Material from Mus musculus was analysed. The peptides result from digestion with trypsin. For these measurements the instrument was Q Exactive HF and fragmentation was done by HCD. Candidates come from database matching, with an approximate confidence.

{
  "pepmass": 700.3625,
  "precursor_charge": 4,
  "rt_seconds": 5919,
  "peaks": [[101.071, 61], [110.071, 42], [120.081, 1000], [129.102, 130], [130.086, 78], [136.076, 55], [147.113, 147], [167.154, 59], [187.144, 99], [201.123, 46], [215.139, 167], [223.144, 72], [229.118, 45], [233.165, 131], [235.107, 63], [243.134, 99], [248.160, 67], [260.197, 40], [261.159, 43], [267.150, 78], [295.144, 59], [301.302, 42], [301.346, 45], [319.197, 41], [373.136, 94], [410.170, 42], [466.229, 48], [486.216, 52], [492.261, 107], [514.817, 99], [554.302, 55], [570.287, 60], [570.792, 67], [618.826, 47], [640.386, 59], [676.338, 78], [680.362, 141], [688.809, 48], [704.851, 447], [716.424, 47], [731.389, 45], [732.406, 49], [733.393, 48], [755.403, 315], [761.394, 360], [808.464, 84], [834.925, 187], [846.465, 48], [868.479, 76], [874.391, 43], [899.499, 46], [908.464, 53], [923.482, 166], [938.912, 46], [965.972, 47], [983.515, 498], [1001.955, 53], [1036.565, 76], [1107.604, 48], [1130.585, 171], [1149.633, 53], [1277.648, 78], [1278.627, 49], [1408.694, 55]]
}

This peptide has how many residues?
25 residues long.

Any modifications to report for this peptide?
Negative.

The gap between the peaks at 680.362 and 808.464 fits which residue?
Observed 128.102, residue mass 128.095, matched to lysine (K).

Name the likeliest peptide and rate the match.
VLRGVDDLDFFIGDEAIDKPTYATK
Estimated probability: 0.99

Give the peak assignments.
120.081: Imm-F
129.102: y1-H2O
130.086: y1-NH3
136.076: Imm-Y
147.113: y1
201.123: int. DL-CO
229.118: int. DL
233.165: int. FI-CO
235.107: int. YA
248.160: y2
261.159: int. FI
267.150: int. FF-CO
295.144: int. FF
319.197: y3
373.136: int. GDEA
410.170: int. DFF
492.261: b9^2+
554.302: y10^2+
618.826: y11^2+
676.338: y12^2+
680.362: y6
704.851: y13^2+
755.403: b7
761.394: y14^2+
808.464: y7
834.925: y15^2+
868.479: b8
908.464: y16^2+
923.482: y8
965.972: y17^2+
983.515: b9
1036.565: y9
1107.604: y10
1130.585: b10
1277.648: b11
1408.694: y13

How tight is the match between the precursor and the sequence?
The m/z calculates to 700.3616, so the error is +1.2 ppm.